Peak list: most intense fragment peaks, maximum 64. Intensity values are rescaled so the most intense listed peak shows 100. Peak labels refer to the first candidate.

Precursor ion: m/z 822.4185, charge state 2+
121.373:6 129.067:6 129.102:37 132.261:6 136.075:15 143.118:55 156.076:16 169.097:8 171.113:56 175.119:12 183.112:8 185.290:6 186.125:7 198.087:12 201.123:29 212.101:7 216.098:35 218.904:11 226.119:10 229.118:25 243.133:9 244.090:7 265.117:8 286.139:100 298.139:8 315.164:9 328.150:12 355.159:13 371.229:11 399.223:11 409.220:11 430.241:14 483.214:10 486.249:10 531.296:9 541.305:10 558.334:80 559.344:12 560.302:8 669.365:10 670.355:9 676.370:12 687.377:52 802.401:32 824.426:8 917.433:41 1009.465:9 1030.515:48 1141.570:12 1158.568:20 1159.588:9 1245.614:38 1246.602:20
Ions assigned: 558.334 is y5; 687.377 is y6; 802.401 is y7; 917.433 is y8; 1030.515 is y9; 1158.568 is y10; 1245.614 is y11; 171.113 is b2; 286.139 is b3; 399.223 is b4; 129.102 is y1-H2O; 541.305 is y5-NH3; 669.365 is y6-H2O; 670.355 is y6-NH3; 143.118 is a2; 371.229 is a4; 169.097 is int(PA); 183.112 is int(LS-H2O); 198.087 is int(SQ-H2O); 201.123 is int(LS); 216.098 is int(SQ); 229.118 is int(LD); 298.139 is int(EPA)
Best match: GLDLSQLDDEPASRK
Certainty: near certain, 99%
Alternative assignments: none
Calculated monoisotopic mass: 1642.8162 Da
Mass error: +3.8 ppm
Intensity explained: 71%
Cleavages seen: 9 of 14
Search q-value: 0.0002
Order not fixed by the main ion series: G1-L2, P11-K15

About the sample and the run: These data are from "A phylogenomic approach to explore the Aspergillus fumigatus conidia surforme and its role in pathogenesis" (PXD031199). Sample details: material: conidial surface peptides (trypsin shaving); medium: potato dextrose agar. The digestion used trypsin. Instrument of acquisition: Q Exactive HF.